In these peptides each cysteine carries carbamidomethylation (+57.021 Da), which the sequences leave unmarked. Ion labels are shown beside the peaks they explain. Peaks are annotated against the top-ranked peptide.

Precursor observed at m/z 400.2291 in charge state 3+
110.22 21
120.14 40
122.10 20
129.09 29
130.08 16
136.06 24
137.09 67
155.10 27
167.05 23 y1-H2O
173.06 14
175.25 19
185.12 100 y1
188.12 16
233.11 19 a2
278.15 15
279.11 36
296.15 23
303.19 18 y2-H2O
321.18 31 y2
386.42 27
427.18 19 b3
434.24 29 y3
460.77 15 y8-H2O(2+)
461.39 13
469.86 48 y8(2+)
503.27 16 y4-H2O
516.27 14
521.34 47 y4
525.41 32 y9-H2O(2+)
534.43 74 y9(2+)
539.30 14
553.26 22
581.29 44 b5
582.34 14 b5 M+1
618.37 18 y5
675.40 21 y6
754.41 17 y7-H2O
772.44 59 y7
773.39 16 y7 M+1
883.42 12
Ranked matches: {"MER(+10.01)PGPSLK(+8.01)R(+10.01)": "99%"}
PTMs: a heavy SILAC label on R3, a heavy SILAC label on K9 and a heavy SILAC label on R10 | Molecular formula: C31[13C]18H87N7[15N]10O14S | Error: +0.7 ppm | Matched intensity: 58% | Backbone bonds with an ion: 9 of 9 | Taxon: Homo sapiens | Measured neutral mass: 1197.665 Da | Order taken from the database: none

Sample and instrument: Source organism: Homo sapiens. These spectra were measured on Orbitrap Fusion. Low-resolution MS/MS; allow 0.5 m/z on fragment masses.